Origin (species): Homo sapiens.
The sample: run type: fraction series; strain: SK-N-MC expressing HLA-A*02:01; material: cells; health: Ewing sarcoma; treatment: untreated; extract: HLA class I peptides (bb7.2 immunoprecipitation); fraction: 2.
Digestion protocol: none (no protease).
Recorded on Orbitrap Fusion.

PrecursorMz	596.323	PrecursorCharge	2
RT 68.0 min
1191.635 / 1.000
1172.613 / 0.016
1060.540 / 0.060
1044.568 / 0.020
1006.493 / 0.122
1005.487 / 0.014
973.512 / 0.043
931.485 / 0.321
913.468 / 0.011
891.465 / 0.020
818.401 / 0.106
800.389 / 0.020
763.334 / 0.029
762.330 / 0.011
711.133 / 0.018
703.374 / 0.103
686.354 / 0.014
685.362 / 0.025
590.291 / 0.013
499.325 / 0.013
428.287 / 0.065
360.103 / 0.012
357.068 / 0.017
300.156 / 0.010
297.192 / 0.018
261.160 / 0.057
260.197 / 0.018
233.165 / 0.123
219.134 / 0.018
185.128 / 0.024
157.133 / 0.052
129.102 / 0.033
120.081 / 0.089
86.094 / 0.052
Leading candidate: FILDQREASI
Est. probability: 99%
Runners-up: none
Calculated monoisotopic mass: 1190.6295 Da; Cleavages seen: 6 of 9; Protein match: Protein sel-1 homolog 1 (SEL1L, Q9UBV2); Species: Homo sapiens; Measured neutral mass: 1190.631 Da; Residues whose order the peaks leave open: Q5-A8
Peaks accounted for: immonium F at 120.08 | y2 at 219.13 | a2 at 233.17 | b2 at 261.16 | y6-H2O at 685.36 | y6 at 703.37 | y7-H2O at 800.39 | y7 at 818.40 | y8-H2O at 913.47 | y8 at 931.49 | b8 at 973.51 | y9 at 1044.57 | b9 at 1060.54 | p at 1191.64
Probable co-eluting peptide: ALDEDFAPAKL, 2+, precursor 595.31. Ions: b2 at 185.13 | y2 at 260.20 | b3 at 300.16 | y4 at 428.29 | y5 at 499.33 | b7 at 762.33 | y9 at 1005.49